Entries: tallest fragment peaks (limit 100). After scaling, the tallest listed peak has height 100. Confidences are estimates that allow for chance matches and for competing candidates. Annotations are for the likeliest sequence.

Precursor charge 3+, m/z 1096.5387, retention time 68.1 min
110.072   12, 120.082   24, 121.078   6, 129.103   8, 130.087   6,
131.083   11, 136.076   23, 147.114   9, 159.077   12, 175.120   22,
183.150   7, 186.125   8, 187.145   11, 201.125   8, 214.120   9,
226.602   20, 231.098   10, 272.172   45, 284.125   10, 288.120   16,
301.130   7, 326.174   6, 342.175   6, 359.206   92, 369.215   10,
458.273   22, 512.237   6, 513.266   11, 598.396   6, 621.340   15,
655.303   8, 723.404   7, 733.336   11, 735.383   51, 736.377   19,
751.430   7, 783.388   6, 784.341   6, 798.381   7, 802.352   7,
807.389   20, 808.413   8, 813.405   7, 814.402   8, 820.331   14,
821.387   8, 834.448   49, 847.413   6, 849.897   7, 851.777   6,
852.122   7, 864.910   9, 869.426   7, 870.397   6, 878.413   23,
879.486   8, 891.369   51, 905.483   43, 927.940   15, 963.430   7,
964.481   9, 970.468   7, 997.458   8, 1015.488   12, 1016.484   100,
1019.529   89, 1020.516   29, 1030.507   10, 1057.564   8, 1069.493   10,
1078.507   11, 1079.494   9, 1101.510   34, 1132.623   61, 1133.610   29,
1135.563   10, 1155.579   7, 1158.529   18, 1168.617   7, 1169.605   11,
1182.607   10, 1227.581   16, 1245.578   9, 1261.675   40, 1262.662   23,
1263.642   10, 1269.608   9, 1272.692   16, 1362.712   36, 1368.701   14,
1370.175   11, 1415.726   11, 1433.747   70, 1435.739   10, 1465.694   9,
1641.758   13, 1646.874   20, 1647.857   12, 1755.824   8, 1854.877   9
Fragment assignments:
y1 +R 175.120
y2 +P 272.172
y3 +S 359.206
y4 +V 458.273
y5 +Y 621.340
y6 +N 735.383
y7 +V 834.448
y8 +A 905.483
y9 +N 1019.529
y10 +I 1132.623
y11 +E 1261.675
y12 +T 1362.712
y13 +A 1433.747
y16 +GGV 1646.874
b2 +SA 159.077
b3 +E 288.120
b7 820.331
b8 +A 891.369
b10 +PL 1101.510
b11 +G 1158.529
b12 +S 1245.578
b16 1641.758
b16++ 821.387
b17++ +G 849.897
b18 +G 1755.824
b18++ 878.413
b19 +V 1854.877
b19++ 927.940
b22++ +ATE 1078.507
b25++ +INA 1227.581
y3-NH3 342.175
y13-H2O 1415.726
b22-H2O++ 1069.493
a2 131.083
int(VN-CO) 186.125
int(SL) 201.125
int(VN) 214.120
int(TE) 231.098
int(N(-nh3)SV) 284.125
immonium H 110.072
immonium Y 136.076
Candidates:
- SAEYMTHAPLGSLN(-nh3)SVGGVATEINAVNYVSPR, 0.70

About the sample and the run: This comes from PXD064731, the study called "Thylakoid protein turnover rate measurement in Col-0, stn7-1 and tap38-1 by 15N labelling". organism=Arabidopsis thaliana. The digesting enzyme was trypsin. Acquisition: HCD on Orbitrap Exploris 240.